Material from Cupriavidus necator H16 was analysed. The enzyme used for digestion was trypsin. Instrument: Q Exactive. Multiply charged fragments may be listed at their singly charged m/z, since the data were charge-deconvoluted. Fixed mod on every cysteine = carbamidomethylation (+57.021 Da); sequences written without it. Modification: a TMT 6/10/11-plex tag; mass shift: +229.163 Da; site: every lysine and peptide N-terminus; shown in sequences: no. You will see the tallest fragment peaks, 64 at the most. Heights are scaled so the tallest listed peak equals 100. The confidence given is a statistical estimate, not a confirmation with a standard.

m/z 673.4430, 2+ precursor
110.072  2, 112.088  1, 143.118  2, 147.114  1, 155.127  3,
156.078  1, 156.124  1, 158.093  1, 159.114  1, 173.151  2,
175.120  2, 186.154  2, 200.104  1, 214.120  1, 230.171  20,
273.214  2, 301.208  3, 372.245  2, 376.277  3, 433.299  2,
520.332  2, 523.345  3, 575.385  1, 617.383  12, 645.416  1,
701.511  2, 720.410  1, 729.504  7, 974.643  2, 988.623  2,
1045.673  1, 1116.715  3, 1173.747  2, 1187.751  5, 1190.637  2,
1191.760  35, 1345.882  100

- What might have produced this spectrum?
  {"AAKPSGK": 0.99}

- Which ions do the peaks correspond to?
  p at 1345.882 | whole tag at 230.171 | y4 at 617.383 | b3 at 729.504 | b1 at 301.208 | y6²⁺ at 523.345 | y1 at 376.277 | b2 at 372.245 | y5 at 974.643 | y2 at 433.299 | a3 at 701.511 | y3 at 520.332 | a1 at 273.214 | y6 at 1045.673

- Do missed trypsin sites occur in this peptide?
  It has none.

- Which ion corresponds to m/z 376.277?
  Ion y1 is the peak at m/z 376.277: the last residue (K), charge 1+.

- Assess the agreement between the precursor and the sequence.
  Calculation gives m/z 673.4422, hence an error of +1.2 ppm.

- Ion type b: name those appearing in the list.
  b1, b2 and b3.